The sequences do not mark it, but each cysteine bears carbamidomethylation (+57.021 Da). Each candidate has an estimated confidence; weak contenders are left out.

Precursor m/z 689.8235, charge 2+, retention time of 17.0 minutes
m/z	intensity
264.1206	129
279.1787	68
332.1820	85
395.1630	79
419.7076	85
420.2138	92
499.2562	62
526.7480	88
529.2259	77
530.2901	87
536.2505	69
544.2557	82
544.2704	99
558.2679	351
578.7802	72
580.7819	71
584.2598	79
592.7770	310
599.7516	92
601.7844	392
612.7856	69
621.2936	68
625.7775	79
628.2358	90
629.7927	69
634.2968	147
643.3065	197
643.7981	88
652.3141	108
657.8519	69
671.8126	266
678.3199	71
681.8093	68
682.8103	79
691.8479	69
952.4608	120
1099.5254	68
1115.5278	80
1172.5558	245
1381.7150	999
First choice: KPAAHADFNYSTG - confident, 99%
Monoisotopic mass: 1377.6313 Da; Backbone bonds with an ion: 6 of 12; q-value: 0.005; From protein: Cytochrome c2 (CCNA_03030, A0A0H3CC26); Taxon: Caulobacter vibrioides
Labelled peaks: b11++ at 601.7844, b10++ at 558.2679, b11-H2O++ at 592.7770, b12-H2O++ at 643.3065, y3 at 264.1206, b9 at 952.4608, b12++ at 652.3141, b12-NH3++ at 643.7981, b8++ at 419.7076, b10 at 1115.5278, y12++ at 625.7775, b3-H2O at 279.1787

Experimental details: The specimen is from Caulobacter vibrioides NA1000. Experimental condition: strain: NA1000; medium: PYE. Digestion was done with trypsin. These spectra were measured on timsTOF Pro.